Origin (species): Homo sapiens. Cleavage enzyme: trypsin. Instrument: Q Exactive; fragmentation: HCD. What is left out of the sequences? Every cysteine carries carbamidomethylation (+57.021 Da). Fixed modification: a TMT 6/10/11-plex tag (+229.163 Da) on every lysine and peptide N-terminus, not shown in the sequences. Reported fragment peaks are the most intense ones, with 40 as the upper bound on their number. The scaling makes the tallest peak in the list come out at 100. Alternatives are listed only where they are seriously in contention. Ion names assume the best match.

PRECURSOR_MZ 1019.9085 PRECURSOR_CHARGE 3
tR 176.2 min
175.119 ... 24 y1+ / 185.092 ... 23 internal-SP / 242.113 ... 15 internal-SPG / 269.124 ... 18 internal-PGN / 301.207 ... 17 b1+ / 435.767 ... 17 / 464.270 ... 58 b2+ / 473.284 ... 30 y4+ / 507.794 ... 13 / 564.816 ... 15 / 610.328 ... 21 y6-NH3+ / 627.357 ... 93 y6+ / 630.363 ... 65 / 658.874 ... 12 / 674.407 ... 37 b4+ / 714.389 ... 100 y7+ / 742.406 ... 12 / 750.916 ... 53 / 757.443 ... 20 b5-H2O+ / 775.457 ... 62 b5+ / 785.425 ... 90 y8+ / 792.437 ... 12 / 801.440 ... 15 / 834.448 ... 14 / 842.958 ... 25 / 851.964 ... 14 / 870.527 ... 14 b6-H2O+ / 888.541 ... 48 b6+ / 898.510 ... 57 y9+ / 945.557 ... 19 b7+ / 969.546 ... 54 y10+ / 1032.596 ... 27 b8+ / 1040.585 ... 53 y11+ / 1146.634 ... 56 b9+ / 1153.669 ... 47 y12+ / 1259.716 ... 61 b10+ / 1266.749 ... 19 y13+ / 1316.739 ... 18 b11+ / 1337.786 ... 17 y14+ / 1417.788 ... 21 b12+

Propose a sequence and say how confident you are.
AYPLTLGSNIGTTTTAILAALASPGNALR (prob. 99%)

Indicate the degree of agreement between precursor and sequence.
That is an error of -1.2 ppm, since the calculated m/z is 1019.9097.